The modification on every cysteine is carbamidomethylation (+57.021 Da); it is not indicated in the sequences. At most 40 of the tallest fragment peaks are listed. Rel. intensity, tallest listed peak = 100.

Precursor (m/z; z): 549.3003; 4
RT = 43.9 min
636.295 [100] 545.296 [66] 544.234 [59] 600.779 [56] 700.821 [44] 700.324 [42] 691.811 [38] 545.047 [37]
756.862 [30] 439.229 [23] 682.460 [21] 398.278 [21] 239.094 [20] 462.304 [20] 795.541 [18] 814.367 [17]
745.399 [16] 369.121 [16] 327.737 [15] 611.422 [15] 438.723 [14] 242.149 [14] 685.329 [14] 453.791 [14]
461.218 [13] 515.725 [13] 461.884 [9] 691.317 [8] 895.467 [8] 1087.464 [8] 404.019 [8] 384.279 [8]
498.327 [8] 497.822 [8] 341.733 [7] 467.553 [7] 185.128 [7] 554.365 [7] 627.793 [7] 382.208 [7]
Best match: KKLQLALQALGSEEETNHGK
Conf.: strong, 90%
Not ruled out: -
Calculated monoisotopic mass: 2193.1753 Da
Precursor error: -1.5 ppm
Share of listed intensity explained: 80%
Bond coverage: 9 of 19
Protein's organism: Homo sapiens
Observed mass: 2193.172 Da
Stretches of unproven order: K1-L5, S12-E13, E15-K20
Peaks accounted for: 185.128 = internal-LA, 242.149 = internal-LQ, 341.733 = b6²⁺, 398.278 = b7²⁺, 453.791 = b8-NH3²⁺, 462.304 = b8²⁺, 497.822 = b9²⁺, 498.327 = b9²⁺ iso1, 515.725 = y9²⁺, 544.234 = y10²⁺, 545.047 = parent-NH3⁴⁺, 545.296 = parent-NH3⁴⁺ iso1, 554.365 = b10²⁺, 600.779 = y11²⁺, 611.422 = b5, 636.295 = y12²⁺, 682.460 = b6, 685.329 = y6, 691.317 = y13-H2O²⁺, 691.811 = y13-NH3²⁺, 700.324 = y13²⁺, 700.821 = y13²⁺ iso1, 756.862 = y14²⁺, 795.541 = b7, 814.367 = y7, 1087.464 = y10

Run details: The sample analysed here came from Homo sapiens. Proteolytic enzyme: trypsin. Spectra were acquired by HCD fragmentation.